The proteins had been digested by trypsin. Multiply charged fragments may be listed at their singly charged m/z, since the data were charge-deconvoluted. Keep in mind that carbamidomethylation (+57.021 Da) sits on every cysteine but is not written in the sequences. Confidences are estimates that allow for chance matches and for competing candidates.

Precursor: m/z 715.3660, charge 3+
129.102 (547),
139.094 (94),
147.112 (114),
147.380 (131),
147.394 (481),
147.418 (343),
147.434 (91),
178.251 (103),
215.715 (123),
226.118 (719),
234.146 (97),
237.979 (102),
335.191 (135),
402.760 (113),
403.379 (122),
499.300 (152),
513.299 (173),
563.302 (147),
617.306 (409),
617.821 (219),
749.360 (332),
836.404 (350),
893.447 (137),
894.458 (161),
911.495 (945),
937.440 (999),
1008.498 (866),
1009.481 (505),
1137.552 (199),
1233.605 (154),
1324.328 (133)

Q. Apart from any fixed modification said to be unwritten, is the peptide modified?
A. Nope.

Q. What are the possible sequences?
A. KNQKPDLSPQATSADLDTSK
Reliability: confident

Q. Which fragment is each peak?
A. 129.102 y1-H2O, 147.112 y1, 226.118 b2-NH3, 234.146 y2, 335.191 y3, 499.300 b4, 563.302 y5, 617.306 y12²⁺, 749.360 y7, 836.404 y8, 894.458 b8-NH3, 911.495 b8, 937.440 y9, 1008.498 y10, 1233.605 y12

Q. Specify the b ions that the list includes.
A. b4 and b8.

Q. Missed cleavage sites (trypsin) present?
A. 1, located after K1.

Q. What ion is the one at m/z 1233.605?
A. The peak at m/z 1233.605 is assigned to y12, which represents the last 12 residues (PQATSADLDTSK), charge 1+.